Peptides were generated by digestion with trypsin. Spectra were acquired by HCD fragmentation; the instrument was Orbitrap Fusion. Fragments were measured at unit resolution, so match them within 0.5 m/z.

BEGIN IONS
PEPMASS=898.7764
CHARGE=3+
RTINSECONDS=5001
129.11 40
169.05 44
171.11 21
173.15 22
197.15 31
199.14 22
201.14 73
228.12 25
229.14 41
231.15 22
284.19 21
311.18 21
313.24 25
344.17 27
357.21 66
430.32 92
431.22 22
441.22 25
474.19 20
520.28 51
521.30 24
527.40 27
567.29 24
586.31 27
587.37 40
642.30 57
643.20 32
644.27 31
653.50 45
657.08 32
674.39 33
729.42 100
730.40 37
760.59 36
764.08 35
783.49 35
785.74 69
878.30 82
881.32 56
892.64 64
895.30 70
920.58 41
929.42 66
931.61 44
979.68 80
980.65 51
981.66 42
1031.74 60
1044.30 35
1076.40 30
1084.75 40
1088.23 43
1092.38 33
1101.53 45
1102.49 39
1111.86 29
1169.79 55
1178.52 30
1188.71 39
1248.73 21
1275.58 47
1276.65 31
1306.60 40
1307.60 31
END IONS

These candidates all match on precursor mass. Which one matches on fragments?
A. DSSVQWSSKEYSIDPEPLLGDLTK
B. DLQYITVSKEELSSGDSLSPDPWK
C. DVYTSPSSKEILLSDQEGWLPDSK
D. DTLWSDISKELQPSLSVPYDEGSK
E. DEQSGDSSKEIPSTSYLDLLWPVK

B, DLQYITVSKEELSSGDSLSPDPWK. b and y ions matched in the spectrum: 1 for A, 19 for B, 4 for C, 2 for D and 3 for E.

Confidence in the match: 99%
Fragment ions:
y1-H2O	129.11
a2	201.14
b2	229.14
b3	357.21
y3	430.32
y3 isotope	431.22
b4	520.28
y5	642.30
y6	729.42
y6 isotope	730.40
b8	920.58
y8	929.42
y17++	931.61
y19++	1031.74
y20++	1088.23
y10	1101.53
y10 isotope	1102.49
y21++	1169.79
y11	1188.71
y12	1275.58
y12 isotope	1276.65
b11	1306.60
b11 isotope	1307.60